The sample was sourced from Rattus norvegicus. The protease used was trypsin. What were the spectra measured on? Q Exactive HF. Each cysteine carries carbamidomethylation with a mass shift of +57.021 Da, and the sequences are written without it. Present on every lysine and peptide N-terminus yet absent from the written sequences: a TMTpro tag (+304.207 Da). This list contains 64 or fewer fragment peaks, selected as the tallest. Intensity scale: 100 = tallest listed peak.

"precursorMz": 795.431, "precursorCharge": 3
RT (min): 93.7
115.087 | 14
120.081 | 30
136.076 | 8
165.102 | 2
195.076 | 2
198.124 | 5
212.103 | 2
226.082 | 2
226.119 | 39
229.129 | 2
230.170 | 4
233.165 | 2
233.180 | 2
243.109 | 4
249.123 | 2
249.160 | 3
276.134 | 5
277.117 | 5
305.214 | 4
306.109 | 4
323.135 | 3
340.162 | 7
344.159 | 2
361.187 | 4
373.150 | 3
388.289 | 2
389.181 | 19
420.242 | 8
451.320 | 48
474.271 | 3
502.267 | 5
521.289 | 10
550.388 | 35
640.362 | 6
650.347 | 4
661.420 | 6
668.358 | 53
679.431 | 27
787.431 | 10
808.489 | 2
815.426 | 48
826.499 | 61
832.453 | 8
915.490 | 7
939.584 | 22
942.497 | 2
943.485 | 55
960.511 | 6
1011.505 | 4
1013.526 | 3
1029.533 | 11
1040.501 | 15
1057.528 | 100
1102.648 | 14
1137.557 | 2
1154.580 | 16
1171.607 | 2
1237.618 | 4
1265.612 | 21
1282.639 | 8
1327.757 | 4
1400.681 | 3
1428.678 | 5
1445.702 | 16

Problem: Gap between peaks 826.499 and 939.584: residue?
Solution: The gap amounts to 113.085; the matching residue is leucine or isoleucine (L/I) at residue mass 113.084.

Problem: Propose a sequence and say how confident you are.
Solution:
  DTFFQNPQYIFEVK (99%)

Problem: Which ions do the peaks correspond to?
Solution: 120.08: immonium F | 136.08: immonium Y | 198.12: int(PQ-CO) | 212.10: int(NP) | 226.12: int(PQ) | 243.11: int(QN) | 249.12: int(TF) | 276.13: int(FQ) | 277.12: int(FE) | 305.21: whole tag | 340.16: int(QNP) | 389.18: int(PQY) | 420.24: b1 | 451.32: y1 | 502.27: int(PQYI) | 521.29: b2 | 550.39: y2 | 640.36: a3 | 650.35: b3-H2O | 661.42: y3-H2O | 668.36: b3 | 679.43: y3 | 787.43: a4 | 808.49: y4-H2O | 815.43: b4 | 826.50: y4 | 915.49: a5 | 939.58: y5 | 943.49: b5 | 1029.53: a6 | 1040.50: b6-NH3 | 1057.53: b6 | 1102.65: y6 | 1137.56: b7-NH3 | 1154.58: b7 | 1265.61: b8-NH3 | 1282.64: b8 | 1327.76: y8 | 1428.68: b9-NH3 | 1445.70: b9

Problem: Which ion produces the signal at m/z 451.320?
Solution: m/z 451.320 is assigned as y1, that is, the last residue (K), charge 1+.

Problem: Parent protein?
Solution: Calpain-5 (Capn5, Q8R4C0), residues 382 to 395.

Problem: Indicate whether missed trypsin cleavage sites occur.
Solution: Zero missed sites.